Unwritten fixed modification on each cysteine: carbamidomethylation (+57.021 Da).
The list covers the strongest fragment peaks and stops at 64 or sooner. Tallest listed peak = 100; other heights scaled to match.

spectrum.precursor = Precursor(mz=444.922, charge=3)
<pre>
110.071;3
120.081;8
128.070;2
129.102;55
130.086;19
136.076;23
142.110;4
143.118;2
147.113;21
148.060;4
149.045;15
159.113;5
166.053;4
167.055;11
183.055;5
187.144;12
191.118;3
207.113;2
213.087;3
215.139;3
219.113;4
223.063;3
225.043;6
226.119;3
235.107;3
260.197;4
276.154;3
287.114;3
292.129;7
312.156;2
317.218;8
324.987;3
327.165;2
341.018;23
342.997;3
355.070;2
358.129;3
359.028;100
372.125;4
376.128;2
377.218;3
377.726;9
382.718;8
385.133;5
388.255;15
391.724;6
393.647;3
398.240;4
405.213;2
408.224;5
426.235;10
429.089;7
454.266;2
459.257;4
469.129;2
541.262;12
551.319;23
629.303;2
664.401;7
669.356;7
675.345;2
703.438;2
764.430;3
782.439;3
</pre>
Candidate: [Gln->pyro-Glu]-QSKVDKLYAGLK, 99%
Calculated monoisotopic mass: 1331.7449 Da; Matched intensity: 47%; Cleavages seen: 9 of 11; Protein: Spectrin beta chain, non-erythrocytic 1 (SPTBN1, Q01082); Species: Homo sapiens; Measured neutral mass: 1331.744 Da
What each peak is:
m/z 129.102: y1-H2O
m/z 136.076: Imm-Y
m/z 551.319: y5
m/z 147.113: y1
m/z 130.086: y1-NH3
m/z 388.255: y4
m/z 541.262: b5
m/z 426.235: b4
m/z 317.218: y3
m/z 382.718: b7-H2O++
m/z 669.356: b6
m/z 292.129: internal-YAG
m/z 664.401: y6
m/z 391.724: b7++
m/z 159.113: y3++
m/z 408.224: b4-H2O
m/z 260.197: y2
m/z 398.240: a4
m/z 782.439: b7
m/z 764.430: b7-H2O
m/z 327.165: b3
m/z 454.266: y8++
m/z 405.213: internal-LYAG

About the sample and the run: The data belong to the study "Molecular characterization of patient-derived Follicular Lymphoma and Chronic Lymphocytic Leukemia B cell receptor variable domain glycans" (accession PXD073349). The sample comes from Homo sapiens. The sample: material: B cell receptor immunoglobulin (gel band); isotype: IgM. The digestion used trypsin. Mass spectrometer: Orbitrap Exploris 480.